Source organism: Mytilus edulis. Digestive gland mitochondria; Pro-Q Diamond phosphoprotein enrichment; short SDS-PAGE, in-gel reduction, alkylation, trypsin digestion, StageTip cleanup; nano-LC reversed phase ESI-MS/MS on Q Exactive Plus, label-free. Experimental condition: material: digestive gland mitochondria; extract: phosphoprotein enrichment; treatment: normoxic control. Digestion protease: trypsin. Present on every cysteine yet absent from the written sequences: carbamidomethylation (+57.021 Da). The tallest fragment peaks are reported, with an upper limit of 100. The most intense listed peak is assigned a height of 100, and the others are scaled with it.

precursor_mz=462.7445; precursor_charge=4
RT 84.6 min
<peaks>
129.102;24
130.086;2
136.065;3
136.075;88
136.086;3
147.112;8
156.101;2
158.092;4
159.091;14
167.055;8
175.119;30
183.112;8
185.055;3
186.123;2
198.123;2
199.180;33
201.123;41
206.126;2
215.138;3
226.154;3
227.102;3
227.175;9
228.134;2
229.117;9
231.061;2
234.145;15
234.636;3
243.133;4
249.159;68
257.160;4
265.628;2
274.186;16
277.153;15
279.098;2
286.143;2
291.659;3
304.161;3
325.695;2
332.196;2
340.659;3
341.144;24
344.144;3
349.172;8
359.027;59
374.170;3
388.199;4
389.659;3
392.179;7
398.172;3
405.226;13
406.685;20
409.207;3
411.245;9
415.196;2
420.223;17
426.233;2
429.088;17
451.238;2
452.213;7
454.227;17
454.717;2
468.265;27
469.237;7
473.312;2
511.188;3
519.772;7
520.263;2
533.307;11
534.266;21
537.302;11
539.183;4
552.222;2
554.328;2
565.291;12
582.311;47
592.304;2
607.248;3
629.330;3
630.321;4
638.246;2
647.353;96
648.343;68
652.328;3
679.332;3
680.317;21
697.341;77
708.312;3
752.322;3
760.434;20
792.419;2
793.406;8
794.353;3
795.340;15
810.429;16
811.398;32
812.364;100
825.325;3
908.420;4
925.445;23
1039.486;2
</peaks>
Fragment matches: y_1-NH3 = 158.092, y_1 = 175.119, a_2 = 201.123, y_3++ = 206.126, b_2 = 229.117, y_4++ = 234.636, y_2-NH3 = 257.160, y_2 = 274.186, y_5++ = 291.659, y_6-NH3++ = 340.659, int. PEN = 341.144, int. LDD = 344.144, y_6++ = 349.172, y_7-NH3++ = 398.172, y_7++ = 406.685, y_3 = 411.245, y_4-NH3 = 451.238, int. PENI = 454.227, y_8-NH3++ = 454.717, y_4 = 468.265, int. KPEN = 469.237, y_9++ = 519.772, b_5-H2O = 565.291, y_5 = 582.311, b_6-NH3 = 680.317, b_7-H2O = 792.419, b_7-NH3 = 793.406, y_7-H2O = 794.353, y_7-NH3 = 795.340, b_7 = 810.429, y_7 = 812.364, y_8-NH3 = 908.420, y_8 = 925.445
Potential peptides:
  DLKPENILLDDNGHVR (0.99)
Modifications: none
Elemental formula: C79H130N24O27
Calculated mass: 1846.9537 Da
Order taken from the database: D1-L2, K3-I7